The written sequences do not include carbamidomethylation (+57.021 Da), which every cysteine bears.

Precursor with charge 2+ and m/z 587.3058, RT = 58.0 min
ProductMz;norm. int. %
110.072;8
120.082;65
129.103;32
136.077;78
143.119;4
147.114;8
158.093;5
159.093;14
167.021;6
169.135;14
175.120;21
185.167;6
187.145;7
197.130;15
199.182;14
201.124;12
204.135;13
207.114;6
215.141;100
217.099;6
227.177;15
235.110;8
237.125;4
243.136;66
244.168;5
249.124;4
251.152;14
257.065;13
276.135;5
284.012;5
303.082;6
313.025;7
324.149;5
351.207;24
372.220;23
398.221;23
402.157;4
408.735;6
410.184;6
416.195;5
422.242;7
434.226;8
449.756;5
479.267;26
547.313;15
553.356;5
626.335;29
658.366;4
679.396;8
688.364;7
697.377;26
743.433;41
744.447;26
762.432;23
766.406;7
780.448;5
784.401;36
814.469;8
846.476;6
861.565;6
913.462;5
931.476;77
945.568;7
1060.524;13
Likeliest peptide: LEFSAFGAFGK [99%]
PTMs: none | Elemental formula: C57H80N12O15 | Monoisotopic mass: 1172.5866 Da | Mass error: +8.9 ppm | Intensity explained: 52% | Bond coverage: 10 of 10 | From protein: Mitotic interactor and substrate of PLK1 (MISP, Q8IVT2) | Species: Homo sapiens | Measured neutral mass: 1172.597 Da | Residues whose order the peaks leave open: none
Peak identities: {"imm(F)": 120.082, "y(1)-H2O": 129.103, "y(1)": 147.114, "y(2)": 204.135, "internal FS-CO": 207.114, "a(2)": 215.141, "internal FS-H2O": 217.099, "internal FS": 235.110, "b(2)": 243.136, "internal AFG": 276.135, "y(3)": 351.207, "y(4)": 422.242, "y(5)": 479.267, "y(6)": 626.335, "y(7)": 697.377, "y(8)-H2O": 766.406, "y(8)": 784.401, "y(9)-H2O": 913.462, "y(9)": 931.476, "y(10)": 1060.524}

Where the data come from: Sample from Homo sapiens. MS/MS fragmentation: HCD.